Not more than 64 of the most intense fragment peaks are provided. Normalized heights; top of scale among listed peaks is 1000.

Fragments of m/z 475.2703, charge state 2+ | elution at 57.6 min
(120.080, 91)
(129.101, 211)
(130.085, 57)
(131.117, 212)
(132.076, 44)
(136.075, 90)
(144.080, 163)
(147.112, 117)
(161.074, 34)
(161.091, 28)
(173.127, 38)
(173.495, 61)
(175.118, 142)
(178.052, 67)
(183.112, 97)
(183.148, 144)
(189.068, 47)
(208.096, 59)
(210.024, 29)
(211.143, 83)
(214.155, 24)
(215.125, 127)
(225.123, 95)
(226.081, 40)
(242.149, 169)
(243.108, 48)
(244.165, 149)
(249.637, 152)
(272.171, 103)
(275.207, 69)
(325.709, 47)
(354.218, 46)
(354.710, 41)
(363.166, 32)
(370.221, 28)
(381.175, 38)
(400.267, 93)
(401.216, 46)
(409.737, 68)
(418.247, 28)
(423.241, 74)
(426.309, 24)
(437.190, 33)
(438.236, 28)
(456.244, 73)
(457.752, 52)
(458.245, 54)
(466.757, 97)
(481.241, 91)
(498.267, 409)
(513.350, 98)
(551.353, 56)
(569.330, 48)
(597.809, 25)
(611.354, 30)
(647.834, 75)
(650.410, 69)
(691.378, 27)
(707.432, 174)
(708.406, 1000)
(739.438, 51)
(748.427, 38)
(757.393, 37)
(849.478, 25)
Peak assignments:
175.118  y1
226.081  b2-NH3
243.108  b2
272.171  y2
325.709  y5^2+
354.218  y6^2+
400.267  y3
409.737  y7-NH3^2+
418.247  y7^2+
437.190  b4
466.757  p-NH3^2+
513.350  y4
650.410  y5
707.432  y6
Top hit: NQGHIKPR (0.99)
PTMs: none
Chemical formula: C40H68N16O11
Monoisotopic mass: 948.5253 Da
Explained intensity: 18%
Bonds covered: 7 of 7
From protein: Synaptic vesicle membrane protein VAT-1 homolog (Vat1, Q62465)
Residues: 363-370
Species: Mus musculus
Precursor neutral mass: 948.526 Da

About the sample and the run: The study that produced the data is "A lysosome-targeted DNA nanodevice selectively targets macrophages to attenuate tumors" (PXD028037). The sample analysed here came from Mus musculus. Proteolysis was carried out with trypsin. Fragmentation by HCD; spectra measured on Orbitrap Fusion Lumos.